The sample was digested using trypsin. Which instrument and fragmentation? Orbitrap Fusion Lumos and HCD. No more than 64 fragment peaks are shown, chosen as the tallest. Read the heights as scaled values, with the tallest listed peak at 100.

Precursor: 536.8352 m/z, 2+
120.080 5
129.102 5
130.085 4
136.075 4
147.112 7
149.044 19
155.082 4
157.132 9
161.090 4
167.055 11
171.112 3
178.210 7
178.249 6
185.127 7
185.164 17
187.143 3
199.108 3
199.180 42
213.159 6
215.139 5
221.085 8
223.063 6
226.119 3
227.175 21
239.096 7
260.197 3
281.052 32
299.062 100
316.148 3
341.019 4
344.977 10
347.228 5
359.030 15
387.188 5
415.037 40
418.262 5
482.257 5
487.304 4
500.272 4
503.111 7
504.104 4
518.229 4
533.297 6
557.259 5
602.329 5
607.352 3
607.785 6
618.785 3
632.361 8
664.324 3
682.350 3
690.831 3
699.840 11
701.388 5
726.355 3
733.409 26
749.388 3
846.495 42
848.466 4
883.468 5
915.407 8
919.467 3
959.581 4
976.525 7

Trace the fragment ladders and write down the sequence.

With a charge of 2+, the precursor at m/z 536.8352 amounts to 1071.656 Da as a neutral molecule.

In the y series, reading runs from the C-terminus and begins at water plus a proton (19.018):
y1 147.112: +128.094 = K
y3 347.228: +200.116 = a mass that would fit L/I + S, or T + V
y4 418.262: +71.034 = A
y5 533.297: +115.035 = D
y6 632.361: +99.064 = V
y7 733.409: +101.048 = T
y8 846.495: +113.086 = L/I
y9 959.581: +113.086 = L/I
Spacing between the final y ion and MH+: 113.08 = L/I

That gives LLLTVDA[gap 200.116]K; these steps do not settle the rest. I and L are not distinguished.

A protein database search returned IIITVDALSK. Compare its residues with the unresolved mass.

The gap of 200.116 is LS, calculated 200.116.
The peptide's calculated mass is 1071.654 Da.

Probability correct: 98%
Peak assignments:
147.112,y(1)
347.228,y(3)
418.262,y(4)
533.297,y(5)
632.361,y(6)
733.409,y(7)
846.495,y(8)
959.581,y(9)
227.175,b(2)
129.102,y(1)-H2O
130.085,y(1)-NH3
199.180,a(2)
316.148,int. TVD
387.188,int. TVDA